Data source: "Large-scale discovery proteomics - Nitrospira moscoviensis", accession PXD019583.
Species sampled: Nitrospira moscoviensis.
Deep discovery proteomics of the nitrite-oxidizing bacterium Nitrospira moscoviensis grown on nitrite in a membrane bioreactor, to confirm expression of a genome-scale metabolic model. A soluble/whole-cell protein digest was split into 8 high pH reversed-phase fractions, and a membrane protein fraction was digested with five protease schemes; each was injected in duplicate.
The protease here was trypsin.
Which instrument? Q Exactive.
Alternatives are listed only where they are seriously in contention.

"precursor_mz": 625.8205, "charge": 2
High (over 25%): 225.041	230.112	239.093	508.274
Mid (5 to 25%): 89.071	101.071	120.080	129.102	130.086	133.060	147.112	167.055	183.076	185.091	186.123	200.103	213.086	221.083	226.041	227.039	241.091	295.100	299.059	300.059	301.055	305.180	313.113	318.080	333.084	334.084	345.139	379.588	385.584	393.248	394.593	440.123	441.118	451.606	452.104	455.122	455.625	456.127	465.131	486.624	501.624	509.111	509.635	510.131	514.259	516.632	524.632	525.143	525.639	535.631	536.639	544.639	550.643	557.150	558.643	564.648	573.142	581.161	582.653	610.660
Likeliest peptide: AQGKEPPVVDPN, 65%
Observed mass: 1249.626 Da
Fragment assignments: imm(Q) = 101.071, y1 = 133.060, b2-NH3 = 183.076, b2 = 200.103, y2-NH3 = 213.086, y2 = 230.112, y3 = 345.139, PPVV internal = 393.248, PPVVD internal = 508.274, b5 = 514.259